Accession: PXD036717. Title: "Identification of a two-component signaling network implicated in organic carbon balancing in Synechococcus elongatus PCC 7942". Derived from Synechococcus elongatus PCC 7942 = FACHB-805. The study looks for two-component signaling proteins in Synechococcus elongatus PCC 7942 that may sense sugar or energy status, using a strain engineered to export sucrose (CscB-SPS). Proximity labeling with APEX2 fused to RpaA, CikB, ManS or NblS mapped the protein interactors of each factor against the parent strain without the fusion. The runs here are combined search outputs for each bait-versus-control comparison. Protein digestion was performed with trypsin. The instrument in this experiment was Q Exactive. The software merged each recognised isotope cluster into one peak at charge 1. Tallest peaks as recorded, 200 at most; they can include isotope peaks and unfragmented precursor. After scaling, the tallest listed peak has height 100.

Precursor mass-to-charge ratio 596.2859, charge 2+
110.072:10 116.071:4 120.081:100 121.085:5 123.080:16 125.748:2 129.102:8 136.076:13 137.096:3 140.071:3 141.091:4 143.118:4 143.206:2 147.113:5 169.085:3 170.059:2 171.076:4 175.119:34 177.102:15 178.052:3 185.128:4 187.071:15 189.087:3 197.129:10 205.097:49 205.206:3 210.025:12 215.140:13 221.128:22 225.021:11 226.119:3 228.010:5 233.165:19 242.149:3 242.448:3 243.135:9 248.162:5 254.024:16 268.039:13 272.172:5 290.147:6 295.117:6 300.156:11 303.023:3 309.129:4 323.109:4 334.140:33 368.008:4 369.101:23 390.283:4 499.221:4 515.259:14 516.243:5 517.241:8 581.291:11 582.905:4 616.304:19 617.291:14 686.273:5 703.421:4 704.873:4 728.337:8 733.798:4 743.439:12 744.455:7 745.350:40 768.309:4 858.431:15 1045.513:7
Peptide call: FGELQ(+0.98)TPQDR - 60% / FGELQTPQ(+0.98)DR - 30%
Source protein: Glutathione S-transferase (Synpcc7942_1256, Q31NT3) | Protein's organism: Synechococcus elongatus | Measured neutral mass: 1190.557 Da
What each peak is (best match):
immonium F: 120.08
b2: 205.10
y6: 745.35
y1: 175.12
b3: 334.14
y5: 616.30
a2: 177.10
y7: 858.43
GE internal: 187.07
y4: 515.26
EL-28 internal: 215.14
GEL internal: 300.16
EL internal: 243.14
y2: 290.15
immonium F isotope: 121.09
PQ internal: 226.12